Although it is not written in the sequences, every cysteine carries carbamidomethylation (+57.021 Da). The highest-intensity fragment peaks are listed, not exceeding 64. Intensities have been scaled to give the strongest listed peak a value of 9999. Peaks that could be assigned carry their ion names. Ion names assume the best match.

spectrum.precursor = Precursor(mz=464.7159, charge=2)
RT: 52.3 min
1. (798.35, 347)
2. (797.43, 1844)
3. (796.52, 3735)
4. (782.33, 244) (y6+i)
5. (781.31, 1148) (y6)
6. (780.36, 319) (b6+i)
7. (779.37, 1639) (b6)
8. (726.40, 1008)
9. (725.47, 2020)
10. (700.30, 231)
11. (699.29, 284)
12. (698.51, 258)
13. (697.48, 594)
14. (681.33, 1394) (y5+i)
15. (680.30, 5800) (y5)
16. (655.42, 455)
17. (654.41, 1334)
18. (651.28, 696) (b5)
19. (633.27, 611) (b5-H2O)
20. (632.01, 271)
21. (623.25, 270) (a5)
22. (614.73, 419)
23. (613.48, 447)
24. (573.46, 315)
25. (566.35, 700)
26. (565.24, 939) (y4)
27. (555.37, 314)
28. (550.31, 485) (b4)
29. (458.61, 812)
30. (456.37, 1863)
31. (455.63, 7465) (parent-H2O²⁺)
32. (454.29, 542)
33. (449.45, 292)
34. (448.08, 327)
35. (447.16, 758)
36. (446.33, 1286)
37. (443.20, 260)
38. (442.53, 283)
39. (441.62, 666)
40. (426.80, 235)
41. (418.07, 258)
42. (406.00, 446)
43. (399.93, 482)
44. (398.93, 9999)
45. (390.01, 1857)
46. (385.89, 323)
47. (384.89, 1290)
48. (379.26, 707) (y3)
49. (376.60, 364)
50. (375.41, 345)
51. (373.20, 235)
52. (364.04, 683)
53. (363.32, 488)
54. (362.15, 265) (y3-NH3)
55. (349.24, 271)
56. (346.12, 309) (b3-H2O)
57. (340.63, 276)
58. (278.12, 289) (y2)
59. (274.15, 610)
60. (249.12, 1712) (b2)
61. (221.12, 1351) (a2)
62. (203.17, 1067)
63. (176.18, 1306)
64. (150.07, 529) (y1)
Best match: FTDWTKM
How sure: firm
PTMs: none | Chemical formula: C43H61N9O12S | Calculated monoisotopic mass: 927.4160 Da | Mass error: +1.3 ppm | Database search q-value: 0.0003 | Protein: Low-density lipoprotein receptor-related protein 2 (LRP2, P98164) | Residues: 616-622 | Protein's organism: Homo sapiens | Precursor neutral mass: 927.417 Da | Termini: one end was not made by the enzyme

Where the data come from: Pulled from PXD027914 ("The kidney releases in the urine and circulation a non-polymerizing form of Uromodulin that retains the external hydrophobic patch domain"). Species: Homo sapiens. Sample conditions: method: Orbitrap Fusion Lumos, chymotrypsin digest, CID. The peptides result from digestion with chymotrypsin. MS2 fragmentation method: CID. Fragment m/z values are accurate only to about 0.5.